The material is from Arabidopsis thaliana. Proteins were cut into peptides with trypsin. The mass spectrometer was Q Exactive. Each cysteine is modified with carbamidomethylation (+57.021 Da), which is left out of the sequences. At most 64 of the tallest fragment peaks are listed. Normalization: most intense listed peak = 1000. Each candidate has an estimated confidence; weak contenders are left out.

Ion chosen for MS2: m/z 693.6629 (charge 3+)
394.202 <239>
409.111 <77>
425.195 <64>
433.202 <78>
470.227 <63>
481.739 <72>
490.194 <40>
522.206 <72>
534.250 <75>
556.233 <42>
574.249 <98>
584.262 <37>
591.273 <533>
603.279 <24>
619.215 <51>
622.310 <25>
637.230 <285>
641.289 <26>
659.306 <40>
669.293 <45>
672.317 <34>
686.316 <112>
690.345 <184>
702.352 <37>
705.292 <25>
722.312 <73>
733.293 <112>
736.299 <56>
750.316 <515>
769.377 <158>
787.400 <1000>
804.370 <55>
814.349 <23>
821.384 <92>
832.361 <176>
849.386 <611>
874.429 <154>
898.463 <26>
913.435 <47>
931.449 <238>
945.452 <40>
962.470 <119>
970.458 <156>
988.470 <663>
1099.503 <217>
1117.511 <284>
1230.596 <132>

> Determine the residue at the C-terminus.
Lysine, i.e. K.

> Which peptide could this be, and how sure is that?
M[Oxidation]NM[Oxidation]LDLVLEGGSPVGTDNGK
Posterior probability: 0.99

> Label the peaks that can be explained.
| m/z | ion |
|---|---|
| 394.202 | y8++ |
| 433.202 | y4 |
| 470.227 | int PVGTD |
| 490.194 | int NM[Oxidation]LD |
| 522.206 | b4 |
| 534.250 | y5 |
| 574.249 | y6-NH3 |
| 591.273 | y6 |
| 619.215 | b5-H2O |
| 637.230 | b5 |
| 686.316 | b6-CH4SO |
| 690.345 | y7 |
| 733.293 | b6-NH3 |
| 750.316 | b6 |
| 769.377 | y8-H2O |
| 787.400 | y8 |
| 832.361 | b7-NH3 |
| 849.386 | b7 |
| 874.429 | y9 |
| 913.435 | y10-H2O |
| 931.449 | y10 |
| 945.452 | b8-NH3 |
| 962.470 | b8 |
| 970.458 | y11-H2O |
| 988.470 | y11 |
| 1099.503 | y12-H2O |
| 1117.511 | y12 |
| 1230.596 | y13 |

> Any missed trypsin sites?
Missed cleavages: none.